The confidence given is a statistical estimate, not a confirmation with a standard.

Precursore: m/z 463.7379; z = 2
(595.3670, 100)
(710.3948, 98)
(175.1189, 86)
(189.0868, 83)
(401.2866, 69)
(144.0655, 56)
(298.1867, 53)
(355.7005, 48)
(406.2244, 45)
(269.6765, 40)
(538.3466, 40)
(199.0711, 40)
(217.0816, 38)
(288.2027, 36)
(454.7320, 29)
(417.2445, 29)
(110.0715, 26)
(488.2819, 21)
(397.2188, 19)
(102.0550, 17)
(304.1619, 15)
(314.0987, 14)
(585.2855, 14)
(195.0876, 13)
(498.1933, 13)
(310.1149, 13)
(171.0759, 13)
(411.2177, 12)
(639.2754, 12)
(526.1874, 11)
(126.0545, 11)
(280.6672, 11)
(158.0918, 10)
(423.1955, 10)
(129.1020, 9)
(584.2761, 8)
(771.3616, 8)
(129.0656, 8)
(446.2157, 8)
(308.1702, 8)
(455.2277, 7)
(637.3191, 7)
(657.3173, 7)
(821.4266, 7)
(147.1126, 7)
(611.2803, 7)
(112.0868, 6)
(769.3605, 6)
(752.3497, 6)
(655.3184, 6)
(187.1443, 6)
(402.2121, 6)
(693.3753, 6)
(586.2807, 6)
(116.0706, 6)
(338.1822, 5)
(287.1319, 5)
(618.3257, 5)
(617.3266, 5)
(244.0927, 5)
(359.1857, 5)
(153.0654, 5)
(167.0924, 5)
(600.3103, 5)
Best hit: DTDGHLIR (confidence 99%)
Chemical formula: C38H63N13O14; Calculated monoisotopic mass: 925.4617 Da; Bond coverage: 7 of 7; Precursor neutral mass: 925.461 Da; Order not fixed by the main ion series: none
Matched peaks: 595.3670: y5, 710.3948: y6, 175.1189: y1, 189.0868: a2, 401.2866: y3, 298.1867: y5 2+, 355.7005: y6 2+, 406.2244: y7 2+, 269.6765: y4 2+, 538.3466: y4, 199.0711: b2-H2O, 217.0816: b2, 288.2027: y2, 454.7320: p-H2O 2+, 110.0715: imm H, 397.2188: y7-H2O 2+, 314.0987: b3-H2O, 195.0876: internal GH, 498.1933: a5, 310.1149: internal DGH, 639.2754: b6, 526.1874: b5, 158.0918: y1-NH3, 423.1955: internal DGHL, 308.1702: internal GHL, 455.2277: p-NH3 2+, 611.2803: a6, 112.0868: imm R-NH3, 752.3497: b7, 167.0924: internal GH-CO
Apparently also in the isolation window: NSRPEANEALER/3 at m/z 462.56, with 304.1619: y2, 417.2445: y3, 488.2819: y4, 584.2761: b5, 617.3266: y5, 655.3184: b6, 769.3605: b7

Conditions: The sample material stems from Mus musculus. Experimental condition: genotype: wild type; material: kidney; extract: integral membrane fraction (carbonate-extracted); time: adult. Enzyme used for proteolysis: trypsin.